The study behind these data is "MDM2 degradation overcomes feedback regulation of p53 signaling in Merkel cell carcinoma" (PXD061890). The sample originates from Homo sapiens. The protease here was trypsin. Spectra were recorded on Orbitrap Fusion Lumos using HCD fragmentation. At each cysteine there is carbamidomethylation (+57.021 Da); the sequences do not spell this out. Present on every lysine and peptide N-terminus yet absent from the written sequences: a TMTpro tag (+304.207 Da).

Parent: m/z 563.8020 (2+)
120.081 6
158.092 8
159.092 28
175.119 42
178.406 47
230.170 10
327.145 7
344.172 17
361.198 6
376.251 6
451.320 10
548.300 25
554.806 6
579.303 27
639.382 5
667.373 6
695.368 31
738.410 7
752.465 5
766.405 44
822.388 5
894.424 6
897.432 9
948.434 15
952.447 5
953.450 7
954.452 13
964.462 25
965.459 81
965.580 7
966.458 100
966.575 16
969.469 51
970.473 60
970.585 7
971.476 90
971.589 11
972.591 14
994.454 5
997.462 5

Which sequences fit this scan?
GGEFAWR (very strong)

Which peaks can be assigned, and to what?
120.08 is immonium F; 158.09 is y1-NH3; 159.09 is immonium W; 175.12 is y1; 344.17 is y2-NH3; 361.20 is y2; 548.30 is b3; 579.30 is y4; 667.37 is a4; 695.37 is b4; 738.41 is a5; 766.41 is b5

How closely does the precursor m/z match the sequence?
Calc. m/z 563.8019, error +0.2 ppm.